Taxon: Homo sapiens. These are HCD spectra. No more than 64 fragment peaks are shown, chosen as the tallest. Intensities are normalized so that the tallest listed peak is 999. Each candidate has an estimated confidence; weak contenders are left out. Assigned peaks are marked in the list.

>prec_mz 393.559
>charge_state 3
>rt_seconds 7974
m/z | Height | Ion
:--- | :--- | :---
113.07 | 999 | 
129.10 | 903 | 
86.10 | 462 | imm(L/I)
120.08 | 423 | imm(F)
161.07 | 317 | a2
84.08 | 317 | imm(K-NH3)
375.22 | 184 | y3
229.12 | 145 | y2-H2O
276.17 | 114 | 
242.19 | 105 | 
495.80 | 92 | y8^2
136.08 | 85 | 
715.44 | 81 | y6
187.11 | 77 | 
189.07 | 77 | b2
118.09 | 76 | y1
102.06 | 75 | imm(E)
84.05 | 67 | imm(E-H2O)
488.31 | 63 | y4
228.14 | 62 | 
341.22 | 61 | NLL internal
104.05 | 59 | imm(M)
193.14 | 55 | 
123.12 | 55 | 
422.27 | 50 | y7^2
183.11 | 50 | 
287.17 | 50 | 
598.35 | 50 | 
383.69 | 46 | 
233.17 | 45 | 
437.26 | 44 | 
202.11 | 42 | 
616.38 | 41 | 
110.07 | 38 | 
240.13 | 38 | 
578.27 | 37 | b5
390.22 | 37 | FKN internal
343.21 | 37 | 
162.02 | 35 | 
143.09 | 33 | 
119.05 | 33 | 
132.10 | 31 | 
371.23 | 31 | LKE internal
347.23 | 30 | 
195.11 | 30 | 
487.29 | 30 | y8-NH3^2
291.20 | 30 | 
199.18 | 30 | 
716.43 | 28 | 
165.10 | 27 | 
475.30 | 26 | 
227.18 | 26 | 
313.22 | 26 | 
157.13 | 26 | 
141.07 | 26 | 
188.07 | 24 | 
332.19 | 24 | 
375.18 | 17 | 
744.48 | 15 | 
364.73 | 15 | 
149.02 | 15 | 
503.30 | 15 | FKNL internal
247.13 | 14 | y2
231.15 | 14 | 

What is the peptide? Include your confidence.
GMFKNLLKEV [0.99]

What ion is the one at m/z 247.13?
The peak at m/z 247.13 is the ion y2, which here means the last 2 residues (EV), charge 1+.

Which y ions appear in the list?
y1, y2, y3, y4, y6, y7 and y8.